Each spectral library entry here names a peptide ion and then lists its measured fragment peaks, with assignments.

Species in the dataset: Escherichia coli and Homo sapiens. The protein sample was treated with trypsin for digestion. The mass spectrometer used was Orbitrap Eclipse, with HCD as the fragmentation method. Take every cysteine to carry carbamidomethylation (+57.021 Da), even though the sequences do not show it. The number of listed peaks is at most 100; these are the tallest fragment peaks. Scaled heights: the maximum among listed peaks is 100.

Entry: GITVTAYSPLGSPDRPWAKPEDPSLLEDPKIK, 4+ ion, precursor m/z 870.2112
120.081 7
129.102 12 y1-H2O
136.075 12 immonium Y
140.107 11
143.118 28 a2
171.112 18 b2
173.092 7 int TA
173.128 24 int TV-CO
181.554 6
183.112 5 int TV-H2O
191.118 7
201.123 14 int TV
219.112 12
226.155 21 int KP
227.139 6
242.150 10
251.102 7 int YS
254.150 48 b3-H2O
260.197 12 y2
272.160 41 b3
274.187 10
284.160 7 int TVT-H2O
290.150 6
302.171 6 int TVT
325.223 9
336.155 7 int TAY
339.239 9 int PKI
341.181 7 int DPK
342.129 7 int PED
353.218 27 b4-H2O
355.198 12 int KPE
371.229 6 b4
404.192 6
412.219 8
423.187 6 int TAYS
430.239 7
454.266 7 b5-H2O
472.276 6 b5
485.344 100 y4
507.293 6
525.303 8 b6-H2O
567.298 5
603.324 9
655.329 11 int PSLLED
730.367 9
730.721 6
736.062 27
740.898 15 y13++
773.886 9
774.398 9
812.917 7
817.401 8
823.429 9
842.497 7 y7
851.448 9
895.812 32 y24+++
898.932 6
922.467 6
924.822 22 y25+++
934.011 6
934.951 5
979.177 27 y26+++
984.974 9
995.503 8
996.460 9
1002.856 19 y27+++
1030.869 6
1036.537 43 y28+++
1058.533 11
1060.077 7 y18++
1069.560 7 y29+++
1069.894 16 y29+++ isotope
1095.077 5
1101.045 16
1103.240 6 y30+++
1103.586 41
1139.665 53 y10
1144.563 8
1145.063 13
1166.115 9 y20++
1171.617 7
1184.555 7
1192.571 7
1205.639 11
1226.091 10
1238.146 11 y22++
1254.689 6 y11
1261.613 9
1284.709 9
1292.671 7
1294.682 6 y23++
1312.135 14
1343.213 17 y24++
1355.738 8
1366.625 7
1386.727 6 y25++
1466.671 7
1480.786 22 y13
1546.761 10
1634.801 6
Posterior probability: 99%

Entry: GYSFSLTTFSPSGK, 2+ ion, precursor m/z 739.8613
101.071 14
102.055 9
110.071 21
120.080 50 immonium F
129.102 63 y1-H2O
130.086 9 y1-NH3
136.075 60 immonium Y
140.107 39
147.112 25 y1
155.081 10
157.097 21 int SP-CO
159.091 9
171.112 14
173.128 19 int SL-CO
175.118 37
181.097 9
181.550 35
183.149 9
185.092 12 int SP
185.164 8
193.097 64 a2
197.128 9 int LT-H2O
201.123 20 int SL
204.134 15 y2
207.112 23 int SF-CO
211.144 12
213.087 21
215.138 9 int LT
216.097 10
221.092 36 b2
226.118 14
229.118 17
235.107 22 int SF
242.150 11
249.160 10
252.134 11
253.093 12
256.165 10
270.144 27
272.172 30
277.154 13
283.140 8
286.139 20
288.203 30
290.113 27 b3-H2O
291.165 11 y3
294.181 17
298.118 18
300.155 15
304.129 11 int SFS-H2O
308.124 36 b3
312.155 13
316.129 12
322.139 11 int SFS
322.187 9
355.233 17
370.208 10 y4-H2O
383.229 19
385.207 23
388.219 100 y4
401.706 22
405.223 9
426.198 20
447.169 9
455.192 13 b4
475.250 49 y5
511.287 9
622.319 37 y6
626.313 10
639.792 38
685.434 9
705.352 16 y7-H2O
723.366 48 y7
757.921 8
761.435 10
775.350 15
802.404 78
806.405 12 y8-H2O
813.495 13
824.414 97 y8
867.474 52
888.441 9
917.009 11
933.968 8
934.454 10
937.498 53 y9
947.474 19
952.444 11
974.472 11
1006.522 11 y10-H2O
1009.604 10
1017.583 25
1024.529 84 y10
1066.623 23
1091.539 13
1121.564 9
1171.596 23 y11
1176.522 9
1195.668 22
1258.629 23 y12
Posterior probability: 99%

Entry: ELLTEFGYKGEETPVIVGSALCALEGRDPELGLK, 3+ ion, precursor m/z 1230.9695
110.071 8
129.102 24 y1-H2O
130.086 9 y1-NH3
136.075 26 immonium Y
140.107 16
147.112 22 y1
169.133 17 int PV-CO
175.119 11
181.543 17
181.553 54
187.071 10 int GE
197.128 33 int PV
213.087 9 int DP
215.139 45 a2
227.102 9 int PE
227.176 8 int LL
228.098 9
243.133 44 b2
260.197 16 y2
268.165 8
298.176 8 int TPV
310.213 21 int PVI
317.218 32 y3
356.217 15 b3
421.242 14
430.302 38 y4
435.184 10 int TEFG
439.256 18 b4-H2O
457.265 8 b4
492.777 10 y9++
534.714 9
545.258 9
550.287 14
568.296 15 b5-H2O
583.284 9
586.313 10 b5
656.398 100 y6
718.377 8
726.352 9
741.374 9
765.342 15
788.463 12
797.885 9 b14++
856.452 8 y16-NH3++
893.466 11 y17++
912.413 13
935.457 13 b8-H2O
942.999 12 y18++
984.551 27 y9
999.451 19
1036.204 10
1036.526 11
1097.597 17 y21++
1113.581 19 y10
1130.532 14
1131.517 11
1139.591 12 y22-NH3++
1150.594 11
1225.300 32 p-NH3+++
1225.619 18
1225.969 20
1226.682 20 y11
1233.563 10
1257.583 9
1297.708 12 y12
1305.671 16 y25++
1370.234 24
1373.747 13
1377.599 11
1378.616 12
1396.671 10 b12
1451.740 15 b27-H2O++
1457.742 35 y13
1470.712 9
1479.733 10
1480.276 22
1480.757 18
1497.720 16 b13
1498.720 22 b13 isotope
1504.720 9
1509.739 10 b28-NH3++
1510.262 15
1518.753 38
1533.714 10
1539.800 13
1554.305 21
1561.727 12
1570.817 16 y14
1571.824 19 y14 isotope
1631.792 19
1641.860 15 y15
1642.886 9
1660.837 11
1669.342 9
1694.850 12
1717.875 10
1785.914 31 y17
1884.974 16 y18
1886.005 10
1886.973 9
Posterior probability: 99%